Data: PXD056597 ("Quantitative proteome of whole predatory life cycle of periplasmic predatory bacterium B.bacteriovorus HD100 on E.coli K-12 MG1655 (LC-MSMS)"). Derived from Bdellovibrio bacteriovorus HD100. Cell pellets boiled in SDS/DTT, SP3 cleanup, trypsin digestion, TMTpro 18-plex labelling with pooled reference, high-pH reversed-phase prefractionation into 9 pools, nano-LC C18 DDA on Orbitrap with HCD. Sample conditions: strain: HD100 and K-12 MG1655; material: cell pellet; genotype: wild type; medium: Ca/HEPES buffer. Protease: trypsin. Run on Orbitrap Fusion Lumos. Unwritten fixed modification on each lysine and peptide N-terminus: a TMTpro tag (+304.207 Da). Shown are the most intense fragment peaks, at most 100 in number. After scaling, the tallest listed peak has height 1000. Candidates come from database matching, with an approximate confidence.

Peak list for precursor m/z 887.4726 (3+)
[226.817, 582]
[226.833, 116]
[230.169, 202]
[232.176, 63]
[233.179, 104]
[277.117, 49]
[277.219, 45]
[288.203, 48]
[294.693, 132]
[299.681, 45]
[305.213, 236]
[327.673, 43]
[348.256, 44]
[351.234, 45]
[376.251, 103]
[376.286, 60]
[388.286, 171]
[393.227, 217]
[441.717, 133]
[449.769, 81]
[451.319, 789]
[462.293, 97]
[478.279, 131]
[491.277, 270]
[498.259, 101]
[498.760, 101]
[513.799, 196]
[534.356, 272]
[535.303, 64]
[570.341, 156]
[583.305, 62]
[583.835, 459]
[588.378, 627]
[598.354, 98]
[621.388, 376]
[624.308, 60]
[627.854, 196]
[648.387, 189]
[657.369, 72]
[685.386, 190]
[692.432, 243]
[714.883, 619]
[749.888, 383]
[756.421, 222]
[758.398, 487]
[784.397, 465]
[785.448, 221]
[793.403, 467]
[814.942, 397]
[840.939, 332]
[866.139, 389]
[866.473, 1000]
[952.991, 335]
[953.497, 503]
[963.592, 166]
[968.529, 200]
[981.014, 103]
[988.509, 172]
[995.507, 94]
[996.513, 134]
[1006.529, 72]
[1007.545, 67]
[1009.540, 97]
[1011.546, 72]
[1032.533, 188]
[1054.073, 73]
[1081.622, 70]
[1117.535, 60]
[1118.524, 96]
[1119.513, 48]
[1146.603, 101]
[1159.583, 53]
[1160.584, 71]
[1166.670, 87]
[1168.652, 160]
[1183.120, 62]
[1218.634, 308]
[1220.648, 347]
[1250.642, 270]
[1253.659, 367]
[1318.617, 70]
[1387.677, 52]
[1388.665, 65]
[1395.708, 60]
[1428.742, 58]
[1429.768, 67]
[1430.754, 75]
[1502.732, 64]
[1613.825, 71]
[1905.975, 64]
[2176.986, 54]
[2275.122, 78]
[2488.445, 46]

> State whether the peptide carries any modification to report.
Yes. To report: oxidation on M15.

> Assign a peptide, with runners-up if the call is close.
ADKAGDFDSLFEASM(+15.99)K, high

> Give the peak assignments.
  299.681 y2^2+
  305.213 tag ion
  348.256 a1
  376.251 b1
  451.319 y1
  462.293 b3^2+
  491.277 b2
  534.356 y2-CH4SO
  583.835 b6^2+
  598.354 y2
  621.388 y3-CH4SO
  657.369 b7^2+
  685.386 y3
  714.883 b8^2+
  749.888 b9-NH3^2+
  756.421 y4
  758.398 b9^2+
  814.942 b10^2+
  866.139 prec-CH4SO^3+
  866.473 prec-CH4SO^3+ isotope
  952.991 b12^2+
  953.497 b12^2+ isotope
  968.529 y6-CH4SO
  988.509 b13^2+
  1032.533 y6
  1081.622 y7-CH4SO
  1166.670 b6
  1168.652 y8-CH4SO
  1430.754 y10-CH4SO